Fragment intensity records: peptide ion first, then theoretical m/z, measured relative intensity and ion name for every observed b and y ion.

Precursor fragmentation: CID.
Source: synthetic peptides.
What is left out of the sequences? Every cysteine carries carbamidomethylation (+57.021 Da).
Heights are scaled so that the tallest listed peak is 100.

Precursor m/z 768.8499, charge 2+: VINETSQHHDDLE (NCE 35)
327.203|4.0 = b3;
456.245|2.0 = b4;
523.754|2.0 = b9^2+;
541.231|2.0 = y9^2+;
557.293|2.0 = b5;
581.268|7.0 = b10^2+;
605.752|1.0 = y10^2+;
628.257|8.0 = y5;
638.781|100.0 = b11^2+;
644.325|2.0 = b6;
662.774|45.0 = y11^2+;
695.323|86.0 = b12^2+;
719.316|10.0 = y12^2+;
893.375|3.0 = y7;
909.442|5.0 = b8;
980.407|16.0 = y8;
1046.501|6.0 = b9;
1081.454|15.0 = y9;
1161.528|3.0 = b10;
1210.497|5.0 = y10;
1276.555|3.0 = b11;
1324.540|12.0 = y11

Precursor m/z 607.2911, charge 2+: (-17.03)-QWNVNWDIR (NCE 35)
175.119|3.0 = y1;
288.203|11.0 = y2;
295.158|1.0 = y4^2+;
298.119|2.0 = b2;
401.714|1.0 = y6^2+;
403.230|31.0 = y3;
412.162|22.0 = b3;
458.735|8.0 = y7^2+;
511.230|59.0 = b4;
551.775|3.0 = y8^2+;
589.309|52.0 = y4;
625.273|8.0 = b5;
703.352|100.0 = y5;
802.421|7.0 = y6;
811.352|26.0 = b6;
916.464|2.0 = y7;
926.379|5.0 = b7;
1039.463|10.0 = b8

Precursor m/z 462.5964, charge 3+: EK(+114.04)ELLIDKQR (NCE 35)
175.119|4.0 = y1;
186.598|3.0 = b2^2+;
216.140|53.0 = y3^2+;
251.119|2.0 = b3^2+;
273.653|19.0 = y4^2+;
303.178|30.0 = y2;
307.661|1.0 = b4^2+;
330.195|52.0 = y5^2+;
372.188|14.0 = b2;
386.737|30.0 = y6^2+;
420.745|3.0 = b6^2+;
431.272|15.0 = y3;
443.279|100.0 = y7^2+;
501.230|3.0 = b3;
507.801|46.0 = y8^2+;
542.306|3.0 = b8^2+;
546.299|47.0 = y4;
606.335|5.0 = b9^2+;
614.314|4.0 = b4;
628.870|37.0 = y9^2+;
659.383|31.0 = y5;
727.398|5.0 = b5;
840.483|2.0 = b6;
955.509|2.0 = b7

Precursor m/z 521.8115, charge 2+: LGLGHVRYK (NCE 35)
171.113|5.0 = b2;
239.642|6.0 = b5^2+;
284.197|4.0 = b3;
310.176|12.0 = y2;
341.218|4.0 = b4;
351.706|25.0 = y5^2+;
367.227|15.0 = b7^2+;
380.217|51.0 = y6^2+;
436.759|80.0 = y7^2+;
448.759|27.0 = b8^2+;
465.269|100.0 = y8^2+;
466.277|40.0 = y3;
478.277|31.0 = b5;
565.346|49.0 = y4;
577.346|25.0 = b6;
702.405|37.0 = y5;
733.447|19.0 = b7;
759.426|53.0 = y6;
872.510|7.0 = y7;
896.510|12.0 = b8;
929.532|3.0 = y8

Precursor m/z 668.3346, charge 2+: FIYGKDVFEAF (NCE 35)
237.123|20.0 = y2;
261.160|32.0 = b2;
366.166|6.0 = y3;
424.223|9.0 = b3;
456.727|1.0 = y8^2+;
481.245|3.0 = b4;
485.755|4.0 = b8^2+;
513.234|23.0 = y4;
538.258|23.0 = y9^2+;
550.277|55.0 = b9^2+;
585.795|100.0 = b10^2+;
594.800|4.0 = y10^2+;
609.340|15.0 = b5;
612.303|21.0 = y5;
724.366|3.0 = b6;
727.330|2.0 = y6;
823.435|34.0 = b7;
855.425|4.0 = y7;
912.446|20.0 = y8;
970.503|29.0 = b8;
1075.510|77.0 = y9;
1099.546|54.0 = b9;
1170.583|27.0 = b10

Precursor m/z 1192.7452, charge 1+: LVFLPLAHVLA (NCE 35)
439.266|3.0 = y4;
510.303|2.0 = y5;
720.440|13.0 = y7;
754.486|6.0 = b7;
833.524|4.0 = y8;
891.545|35.0 = b8;
980.593|6.0 = y9;
990.614|100.0 = b9;
1079.661|2.0 = y10;
1103.698|61.0 = b10

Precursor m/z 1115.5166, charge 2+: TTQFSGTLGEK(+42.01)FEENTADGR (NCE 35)
347.167|7.0 = y3;
418.204|6.0 = y4;
478.230|6.0 = b4;
519.252|7.0 = y5;
565.262|5.0 = b5;
604.781|1.0 = y10^2+;
622.283|3.0 = b6;
633.295|22.0 = y6;
669.302|2.0 = y11^2+;
670.330|4.0 = b12^2+;
723.331|4.0 = b7;
754.355|2.0 = y13^2+;
762.338|29.0 = y7;
799.373|2.0 = b14^2+;
804.879|2.0 = y14^2+;
833.389|2.0 = y15^2+;
836.415|18.0 = b8;
856.394|3.0 = b15^2+;
876.905|7.0 = y16^2+;
891.380|38.0 = y8;
893.436|5.0 = b9;
906.918|1.0 = b16^2+;
942.437|5.0 = b17^2+;
950.440|18.0 = y17^2+;
999.950|2.0 = b18^2+;
1014.469|19.0 = y18^2+;
1022.479|14.0 = b10;
1028.461|3.0 = b19^2+;
1038.449|48.0 = y9;
1064.993|4.0 = y19^2+;
1192.584|11.0 = b11;
1208.554|42.0 = y10;
1337.597|19.0 = y11;
1339.653|12.0 = b12;
1394.618|100.0 = y12;
1468.695|9.0 = b13;
1507.702|26.0 = y13;
1597.738|8.0 = b14;
1608.750|10.0 = y14;
1665.771|17.0 = y15;
1711.781|6.0 = b15;
1752.803|16.0 = y16;
1812.829|2.0 = b16;
1883.866|5.0 = b17;
1899.872|4.0 = y17;
1998.893|8.0 = b18

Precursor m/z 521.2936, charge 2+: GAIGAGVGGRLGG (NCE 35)
242.150|9.0 = b3;
246.145|12.0 = y3;
299.171|8.0 = b4;
370.208|40.0 = b5;
372.212|1.0 = y9^2+;
398.725|51.0 = b10^2+;
400.722|16.0 = y10^2+;
402.246|10.0 = y4;
427.230|28.0 = b6;
455.267|62.0 = b11^2+;
457.264|62.0 = y11^2+;
459.267|58.0 = y5;
483.778|80.0 = b12^2+;
492.783|8.0 = y12^2+;
516.289|88.0 = y6;
526.298|4.0 = b7;
583.320|31.0 = b8;
615.357|33.0 = y7;
640.341|6.0 = b9;
672.379|100.0 = y8;
743.416|19.0 = y9;
796.442|41.0 = b10;
800.437|51.0 = y10;
909.526|11.0 = b11;
913.521|1.0 = y11

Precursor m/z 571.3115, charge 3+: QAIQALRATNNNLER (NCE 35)
175.119|6.5 = y1;
304.162|4.3 = y2;
313.187|6.5 = b3;
380.191|2.2 = y6^2+;
417.246|6.5 = y3;
430.715|13.0 = y7^2+;
477.280|4.3 = b9^2+;
531.289|6.5 = y4;
534.301|2.2 = b10^2+;
544.284|47.8 = y9^2+;
600.826|39.1 = y10^2+;
625.367|2.2 = b6;
636.344|63.0 = y11^2+;
645.331|10.9 = y5;
648.344|2.2 = b12^2+;
700.374|58.7 = y12^2+;
756.916|100.0 = y13^2+;
759.374|23.9 = y6;
769.408|4.3 = b14^2+;
792.434|6.5 = y14^2+;
852.505|4.3 = b8;
860.422|4.3 = y7;
931.459|4.3 = y8

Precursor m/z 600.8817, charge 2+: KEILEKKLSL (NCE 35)
219.134|17.3 = y2;
258.145|21.2 = b2;
332.218|5.8 = y3;
359.229|3.8 = y6^2+;
371.229|26.9 = b3;
415.771|5.8 = y7^2+;
435.276|19.2 = b7^2+;
460.313|25.0 = y4;
472.313|13.5 = y8^2+;
484.313|28.9 = b4;
491.818|100.0 = b8^2+;
536.834|25.0 = y9^2+;
588.408|36.5 = y5;
613.356|26.9 = b5;
717.451|25.0 = y6;
741.451|17.3 = b6;
830.535|23.1 = y7;
869.545|11.5 = b7;
943.619|23.1 = y8;
982.630|5.8 = b8;
1072.661|7.7 = y9

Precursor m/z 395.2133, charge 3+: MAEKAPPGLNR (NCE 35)
175.119|14.0 = y1;
201.627|5.0 = y3^2+;
203.085|12.0 = b2;
278.664|6.0 = y5^2+;
289.162|4.0 = y2;
314.660|14.0 = b6^2+;
327.190|22.0 = y6^2+;
332.127|4.0 = b3;
362.709|12.0 = y7^2+;
402.246|3.0 = y3;
426.756|8.0 = y8^2+;
448.239|2.0 = b9^2+;
459.267|17.0 = y4;
460.222|7.0 = b4;
491.277|51.0 = y9^2+;
505.260|2.0 = b10^2+;
526.796|100.0 = y10^2+;
531.260|9.0 = b5;
556.320|24.0 = y5;
628.312|3.0 = b6;
653.373|11.0 = y6;
724.410|5.0 = y7;
725.365|2.0 = b7